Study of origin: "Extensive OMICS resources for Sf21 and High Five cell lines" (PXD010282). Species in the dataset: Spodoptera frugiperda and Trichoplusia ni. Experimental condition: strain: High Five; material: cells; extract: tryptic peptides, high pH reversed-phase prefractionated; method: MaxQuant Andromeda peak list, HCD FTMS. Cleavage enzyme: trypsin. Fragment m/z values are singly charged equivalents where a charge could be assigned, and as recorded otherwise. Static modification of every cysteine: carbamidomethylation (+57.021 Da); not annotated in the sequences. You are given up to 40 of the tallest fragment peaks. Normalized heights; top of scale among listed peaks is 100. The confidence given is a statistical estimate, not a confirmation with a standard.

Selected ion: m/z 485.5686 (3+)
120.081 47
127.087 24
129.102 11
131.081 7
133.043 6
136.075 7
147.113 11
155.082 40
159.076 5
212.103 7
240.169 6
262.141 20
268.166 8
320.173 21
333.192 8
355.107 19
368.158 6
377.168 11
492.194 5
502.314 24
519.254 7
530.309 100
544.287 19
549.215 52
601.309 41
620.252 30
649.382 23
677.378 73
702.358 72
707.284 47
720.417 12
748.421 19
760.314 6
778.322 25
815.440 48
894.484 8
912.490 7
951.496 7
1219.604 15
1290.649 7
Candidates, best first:
- RYPLFASAGDDDK (prob. 99%)
Modifications: none
Formula: C64H95N17O22
Monoisotopic mass: 1453.6838 Da
Source protein: Ribosome biogenesis protein BOP1 homolog (LOC113506586, A0A7E5WWI9)
Residues: 759-771
Protein's organism: Trichoplusia ni
Ion assignments:
147.113  y1
262.141  y2
377.168  y3
492.194  y4
549.215  y5
620.252  y6
707.284  y7
778.322  y8
320.173  b2
530.309  b4
677.378  b5
748.421  b6
129.102  y1-H2O
760.314  y8-H2O
502.314  a4
649.382  a5
720.417  a6
131.081  int AS-CO
159.076  int AS
120.081  immonium F
136.075  immonium Y